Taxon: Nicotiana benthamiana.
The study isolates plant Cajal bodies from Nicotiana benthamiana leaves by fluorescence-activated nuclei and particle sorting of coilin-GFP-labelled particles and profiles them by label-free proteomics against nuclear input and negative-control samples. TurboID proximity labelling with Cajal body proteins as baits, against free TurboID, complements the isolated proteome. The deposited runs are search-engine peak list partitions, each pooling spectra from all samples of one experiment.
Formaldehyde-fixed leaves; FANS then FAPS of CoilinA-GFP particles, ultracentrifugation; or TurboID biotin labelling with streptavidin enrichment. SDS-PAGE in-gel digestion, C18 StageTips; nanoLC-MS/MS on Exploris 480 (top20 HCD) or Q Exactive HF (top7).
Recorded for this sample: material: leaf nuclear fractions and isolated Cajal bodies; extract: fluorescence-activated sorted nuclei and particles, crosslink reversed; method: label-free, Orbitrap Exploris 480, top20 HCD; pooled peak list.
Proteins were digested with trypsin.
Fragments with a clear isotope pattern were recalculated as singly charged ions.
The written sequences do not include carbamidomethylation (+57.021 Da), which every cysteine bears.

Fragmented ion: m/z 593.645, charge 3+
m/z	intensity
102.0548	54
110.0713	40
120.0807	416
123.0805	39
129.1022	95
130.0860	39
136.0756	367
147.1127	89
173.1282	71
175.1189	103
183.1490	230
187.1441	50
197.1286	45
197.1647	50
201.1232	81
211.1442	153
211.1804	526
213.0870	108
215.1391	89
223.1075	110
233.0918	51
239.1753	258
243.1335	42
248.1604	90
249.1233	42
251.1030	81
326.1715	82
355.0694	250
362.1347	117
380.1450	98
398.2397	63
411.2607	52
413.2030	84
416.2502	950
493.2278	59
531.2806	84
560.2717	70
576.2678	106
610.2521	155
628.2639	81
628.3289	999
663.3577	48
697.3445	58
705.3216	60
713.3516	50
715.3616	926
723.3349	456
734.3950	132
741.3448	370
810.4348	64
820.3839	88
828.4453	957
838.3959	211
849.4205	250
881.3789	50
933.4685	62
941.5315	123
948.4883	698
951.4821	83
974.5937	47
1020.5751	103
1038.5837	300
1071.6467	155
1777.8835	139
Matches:
1) YSEITFPILSPDPATK, secure
Mods: none; Elemental formula: C83H127N17O26; Calculated monoisotopic mass: 1777.9138 Da; Backbone bonds with an ion: 12 of 15; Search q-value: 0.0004; Protein match: Cytochrome f (petA, Q3C1I8); Observed mass: 1777.913 Da
Ions assigned: imm(E) (102.0548); imm(F) (120.0807); y1-H2O+ (129.1022); y1-NH3+ (130.0860); imm(Y) (136.0756); y1+ (147.1127); LS-CO internal (173.1282); PI-CO internal (183.1490); IT-CO internal (187.1441); IT-H2O internal (197.1286); LS internal (201.1232); PI internal (211.1442); PD internal (213.0870); IT internal (215.1391); a2+ (223.1075); b2-H2O+ (233.0918); EI internal (243.1335); y2+ (248.1604); TF internal (249.1233); b2+ (251.1030); b3-H2O+ (362.1347); b3+ (380.1450); y4-H2O+ (398.2397); PILS internal (411.2607); LSPD internal (413.2030); y4+ (416.2502); b4+ (493.2278); y5+ (531.2806); b5-H2O+ (576.2678); y6+ (628.3289); y7-H2O+ (697.3445); a6+ (713.3516); y7+ (715.3616); b6-H2O+ (723.3349); b6+ (741.3448); y8-H2O+ (810.4348); b7-H2O+ (820.3839); y8+ (828.4453); b7+ (838.3959); b8-H2O+ (933.4685); y9+ (941.5315); b8+ (951.4821); y10-H2O+ (1020.5751); y10+ (1038.5837)